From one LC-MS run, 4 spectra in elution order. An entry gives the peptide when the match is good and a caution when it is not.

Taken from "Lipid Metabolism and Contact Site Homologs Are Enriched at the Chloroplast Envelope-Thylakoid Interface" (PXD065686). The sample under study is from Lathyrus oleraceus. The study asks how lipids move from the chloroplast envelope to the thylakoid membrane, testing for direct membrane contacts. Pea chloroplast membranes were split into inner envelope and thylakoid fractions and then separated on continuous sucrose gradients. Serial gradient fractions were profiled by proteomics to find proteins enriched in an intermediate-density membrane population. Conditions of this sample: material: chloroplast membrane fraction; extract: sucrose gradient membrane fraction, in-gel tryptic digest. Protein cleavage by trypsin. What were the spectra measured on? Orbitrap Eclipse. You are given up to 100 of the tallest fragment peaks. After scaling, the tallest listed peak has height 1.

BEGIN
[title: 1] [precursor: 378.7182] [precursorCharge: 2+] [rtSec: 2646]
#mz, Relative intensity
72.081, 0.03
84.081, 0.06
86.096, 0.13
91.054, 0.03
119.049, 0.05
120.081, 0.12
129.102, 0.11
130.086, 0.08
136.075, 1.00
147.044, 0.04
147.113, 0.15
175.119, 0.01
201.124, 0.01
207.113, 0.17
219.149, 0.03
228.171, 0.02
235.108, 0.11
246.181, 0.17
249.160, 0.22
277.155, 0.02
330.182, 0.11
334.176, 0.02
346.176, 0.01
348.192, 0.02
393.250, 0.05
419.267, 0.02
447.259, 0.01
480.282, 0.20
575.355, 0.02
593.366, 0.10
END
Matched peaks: none
Proposed sequence: no reliable match

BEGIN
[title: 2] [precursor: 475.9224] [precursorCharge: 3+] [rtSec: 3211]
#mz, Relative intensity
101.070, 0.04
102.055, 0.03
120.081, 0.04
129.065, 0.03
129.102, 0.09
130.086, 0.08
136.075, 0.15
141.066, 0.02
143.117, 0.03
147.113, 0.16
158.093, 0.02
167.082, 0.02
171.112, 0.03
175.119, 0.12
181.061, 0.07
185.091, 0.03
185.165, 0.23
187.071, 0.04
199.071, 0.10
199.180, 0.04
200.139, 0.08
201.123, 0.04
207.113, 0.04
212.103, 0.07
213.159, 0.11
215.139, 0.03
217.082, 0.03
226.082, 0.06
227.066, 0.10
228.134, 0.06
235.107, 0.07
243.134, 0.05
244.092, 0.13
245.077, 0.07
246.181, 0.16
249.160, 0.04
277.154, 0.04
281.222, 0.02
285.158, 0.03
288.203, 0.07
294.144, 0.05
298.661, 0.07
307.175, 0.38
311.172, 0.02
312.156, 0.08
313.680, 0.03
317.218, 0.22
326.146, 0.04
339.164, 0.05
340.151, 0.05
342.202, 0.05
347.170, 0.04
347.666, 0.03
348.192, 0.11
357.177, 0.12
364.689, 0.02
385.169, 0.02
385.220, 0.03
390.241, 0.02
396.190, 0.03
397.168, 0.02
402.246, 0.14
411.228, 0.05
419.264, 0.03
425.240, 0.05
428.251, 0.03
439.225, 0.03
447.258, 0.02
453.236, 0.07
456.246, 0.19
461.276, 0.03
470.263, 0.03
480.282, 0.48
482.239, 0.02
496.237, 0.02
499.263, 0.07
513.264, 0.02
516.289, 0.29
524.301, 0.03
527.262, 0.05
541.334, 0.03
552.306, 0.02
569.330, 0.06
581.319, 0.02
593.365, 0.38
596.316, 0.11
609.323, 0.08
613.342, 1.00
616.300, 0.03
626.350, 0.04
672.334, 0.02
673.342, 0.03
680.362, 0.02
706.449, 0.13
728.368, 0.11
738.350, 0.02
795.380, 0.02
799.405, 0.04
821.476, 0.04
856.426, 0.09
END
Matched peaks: none
Proposed sequence: unassigned
Some peaks fit a peptide that may have been co-isolated: VLENLGADPNNIR [z=3] - y(1) 175.12, b(2) 213.16, y(2) 288.20, b(3) 342.20, y(3) 402.25, b(4) 456.25, y(4) 516.29, b(5) 569.33, y(5) 613.34, b(6) 626.35, y(6) 728.37, y(7) 799.41, y(8) 856.43

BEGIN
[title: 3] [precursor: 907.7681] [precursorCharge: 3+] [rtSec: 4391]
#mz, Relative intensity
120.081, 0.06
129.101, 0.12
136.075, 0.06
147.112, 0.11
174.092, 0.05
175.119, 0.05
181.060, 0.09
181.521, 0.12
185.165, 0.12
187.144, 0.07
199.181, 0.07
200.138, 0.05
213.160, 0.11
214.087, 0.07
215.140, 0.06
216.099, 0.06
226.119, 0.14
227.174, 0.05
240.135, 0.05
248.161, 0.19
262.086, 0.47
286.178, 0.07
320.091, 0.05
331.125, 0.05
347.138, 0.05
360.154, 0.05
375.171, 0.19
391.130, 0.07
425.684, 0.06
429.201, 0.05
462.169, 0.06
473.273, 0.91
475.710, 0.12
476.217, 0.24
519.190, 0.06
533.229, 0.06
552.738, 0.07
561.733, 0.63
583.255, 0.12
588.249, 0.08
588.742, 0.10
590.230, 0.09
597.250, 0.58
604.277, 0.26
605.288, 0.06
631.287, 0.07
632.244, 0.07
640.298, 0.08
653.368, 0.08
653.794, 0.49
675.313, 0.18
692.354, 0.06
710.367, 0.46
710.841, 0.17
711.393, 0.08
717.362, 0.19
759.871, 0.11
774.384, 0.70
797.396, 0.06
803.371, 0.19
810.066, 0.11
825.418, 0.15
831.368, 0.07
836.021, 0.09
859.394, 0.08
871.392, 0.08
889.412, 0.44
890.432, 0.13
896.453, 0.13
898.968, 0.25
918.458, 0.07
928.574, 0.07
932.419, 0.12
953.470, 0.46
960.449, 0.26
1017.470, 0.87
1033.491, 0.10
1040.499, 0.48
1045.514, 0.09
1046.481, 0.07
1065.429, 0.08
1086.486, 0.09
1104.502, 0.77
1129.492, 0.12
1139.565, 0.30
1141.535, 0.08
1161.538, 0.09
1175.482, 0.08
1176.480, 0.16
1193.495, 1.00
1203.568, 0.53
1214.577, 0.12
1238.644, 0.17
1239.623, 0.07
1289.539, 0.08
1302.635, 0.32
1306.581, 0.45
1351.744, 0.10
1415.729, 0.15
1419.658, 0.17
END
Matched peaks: none
Proposed sequence: unidentified

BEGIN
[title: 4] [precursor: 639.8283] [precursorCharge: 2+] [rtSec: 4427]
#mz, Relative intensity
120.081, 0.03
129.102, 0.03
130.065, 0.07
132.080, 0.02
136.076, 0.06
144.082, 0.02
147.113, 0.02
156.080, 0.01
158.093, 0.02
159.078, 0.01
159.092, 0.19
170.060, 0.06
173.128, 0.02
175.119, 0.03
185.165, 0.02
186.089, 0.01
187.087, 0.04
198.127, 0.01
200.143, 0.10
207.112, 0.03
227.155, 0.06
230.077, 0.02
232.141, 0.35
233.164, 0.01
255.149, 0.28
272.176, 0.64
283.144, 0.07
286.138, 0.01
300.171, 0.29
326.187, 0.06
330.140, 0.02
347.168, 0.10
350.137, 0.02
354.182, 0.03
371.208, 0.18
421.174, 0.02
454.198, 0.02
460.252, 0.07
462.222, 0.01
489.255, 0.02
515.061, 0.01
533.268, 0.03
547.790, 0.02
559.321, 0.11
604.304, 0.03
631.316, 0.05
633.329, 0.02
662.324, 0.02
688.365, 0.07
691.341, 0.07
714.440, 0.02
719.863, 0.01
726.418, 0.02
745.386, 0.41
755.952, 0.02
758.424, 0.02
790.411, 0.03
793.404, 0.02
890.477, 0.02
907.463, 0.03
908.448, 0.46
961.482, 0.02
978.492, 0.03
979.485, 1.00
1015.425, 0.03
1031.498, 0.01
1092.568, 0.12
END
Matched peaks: none
Proposed sequence: unidentified